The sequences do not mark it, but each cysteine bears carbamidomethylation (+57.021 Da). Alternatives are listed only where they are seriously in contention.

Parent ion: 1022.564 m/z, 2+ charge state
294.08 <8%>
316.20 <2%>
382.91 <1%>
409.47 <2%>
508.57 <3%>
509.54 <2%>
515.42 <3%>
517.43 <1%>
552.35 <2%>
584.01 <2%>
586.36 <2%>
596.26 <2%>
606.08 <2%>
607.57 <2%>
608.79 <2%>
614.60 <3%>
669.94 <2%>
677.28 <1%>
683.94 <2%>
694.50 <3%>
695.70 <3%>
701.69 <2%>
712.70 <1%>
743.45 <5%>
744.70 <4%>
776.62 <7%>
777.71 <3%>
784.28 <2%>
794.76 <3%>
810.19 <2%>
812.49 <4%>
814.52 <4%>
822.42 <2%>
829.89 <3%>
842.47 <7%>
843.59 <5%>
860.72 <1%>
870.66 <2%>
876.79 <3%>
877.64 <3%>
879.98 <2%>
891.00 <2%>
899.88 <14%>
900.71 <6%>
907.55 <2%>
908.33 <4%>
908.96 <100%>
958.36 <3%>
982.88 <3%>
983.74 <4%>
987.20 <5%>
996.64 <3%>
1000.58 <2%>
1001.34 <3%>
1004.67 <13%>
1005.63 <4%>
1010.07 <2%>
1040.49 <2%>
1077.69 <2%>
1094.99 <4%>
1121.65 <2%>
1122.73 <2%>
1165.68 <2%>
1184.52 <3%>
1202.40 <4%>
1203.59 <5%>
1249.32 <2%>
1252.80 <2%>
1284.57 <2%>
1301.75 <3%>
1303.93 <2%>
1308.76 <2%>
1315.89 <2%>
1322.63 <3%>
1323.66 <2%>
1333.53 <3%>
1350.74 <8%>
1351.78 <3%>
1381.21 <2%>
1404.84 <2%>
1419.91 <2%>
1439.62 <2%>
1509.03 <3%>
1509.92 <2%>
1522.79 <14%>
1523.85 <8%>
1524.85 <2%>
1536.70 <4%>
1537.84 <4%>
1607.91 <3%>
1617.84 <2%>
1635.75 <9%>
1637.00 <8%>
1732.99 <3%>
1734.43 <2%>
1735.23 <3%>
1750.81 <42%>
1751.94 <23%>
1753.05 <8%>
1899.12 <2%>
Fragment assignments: 294.08 [y2], 694.50 [y6], 907.55 [y8], 1004.67 [y9], 1301.75 [y12], 879.98 [y16 2+], 908.96 [y17 2+], 743.45 [b7], 842.47 [b8], 1350.74 [b13], 1536.70 [b15], 1635.75 [b16], 1750.81 [b17], 1184.52 [y11-H2O], 1284.57 [y12-NH3], 1333.53 [b13-NH3], 1419.91 [b14-H2O], 1617.84 [b16-H2O], 1732.99 [b17-H2O], 814.52 [a8], 1607.91 [a16], 899.88 [y17-H2O 2+ or y17-NH3 2+], 843.59 [b8 isotope], 1005.63 [y9 isotope], 1351.78 [b13 isotope], 1537.84 [b15 isotope], 1751.94 [b17 isotope]
Proposed peptide: LDGTSIRVPTPNVSVVDFK - confident
Chemical formula: C91H150N24O29
Theoretical neutral mass: 2043.1001 Da
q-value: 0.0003
From protein: Glyceraldehyde-3-phosphate dehydrogenase (gap, A0A2L1D359)
Position in protein: 229-247
Protein's organism: Rhizobium leguminosarum
Neutral mass: 2043.113 Da

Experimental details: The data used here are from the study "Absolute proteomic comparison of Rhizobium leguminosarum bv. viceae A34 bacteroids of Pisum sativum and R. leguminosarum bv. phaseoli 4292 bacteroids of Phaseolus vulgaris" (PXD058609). Bacteroid proteomes of near isogenic Rhizobium leguminosarum strains were compared between pea nodules (bv. viciae A34) and common bean nodules (bv. phaseoli 4292). Absolute protein abundance was measured with a Hi3 spike-in standard, using three biological replicates each run three times. Sample details: material: root nodule bacteroids. Protease: trypsin. For these measurements the instrument was LTQ Orbitrap and fragmentation was done by CID. The fragment scans are low resolution (about ±0.5 m/z).